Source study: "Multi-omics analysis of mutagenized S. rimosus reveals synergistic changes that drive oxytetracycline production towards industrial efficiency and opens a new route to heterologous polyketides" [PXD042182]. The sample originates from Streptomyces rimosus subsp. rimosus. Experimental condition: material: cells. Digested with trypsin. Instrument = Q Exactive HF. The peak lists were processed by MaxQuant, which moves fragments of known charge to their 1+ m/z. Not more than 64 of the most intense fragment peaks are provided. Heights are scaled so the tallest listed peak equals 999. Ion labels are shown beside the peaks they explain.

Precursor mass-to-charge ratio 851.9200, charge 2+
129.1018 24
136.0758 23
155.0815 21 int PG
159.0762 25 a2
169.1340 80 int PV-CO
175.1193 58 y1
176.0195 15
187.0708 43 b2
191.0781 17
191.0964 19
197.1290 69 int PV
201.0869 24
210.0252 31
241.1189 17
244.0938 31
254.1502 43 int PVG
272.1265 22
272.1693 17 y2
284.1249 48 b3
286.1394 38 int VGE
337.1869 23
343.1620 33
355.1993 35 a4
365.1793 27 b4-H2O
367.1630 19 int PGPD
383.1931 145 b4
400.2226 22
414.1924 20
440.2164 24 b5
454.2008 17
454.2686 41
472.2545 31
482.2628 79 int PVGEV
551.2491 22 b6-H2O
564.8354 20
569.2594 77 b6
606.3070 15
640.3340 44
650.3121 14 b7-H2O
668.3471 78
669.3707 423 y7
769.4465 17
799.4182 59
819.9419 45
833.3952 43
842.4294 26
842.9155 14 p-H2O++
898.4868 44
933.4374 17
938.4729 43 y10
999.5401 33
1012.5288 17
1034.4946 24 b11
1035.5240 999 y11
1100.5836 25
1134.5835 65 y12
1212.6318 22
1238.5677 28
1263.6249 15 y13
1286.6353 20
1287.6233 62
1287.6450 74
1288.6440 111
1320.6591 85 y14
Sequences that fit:
- GEPVGEVPGPDPAAGTPR (0.99)
Calculated monoisotopic mass: 1701.8322 Da
Intensity explained: 68%
Bond coverage: 10 of 17
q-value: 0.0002
Source protein: 3-oxoacyl-[acyl-carrier-protein] synthase 2 (fabF3, A0ABY3Z150)
Location: 56-73
Stretches of unproven order: G1-E2, G9-D11, P12-T16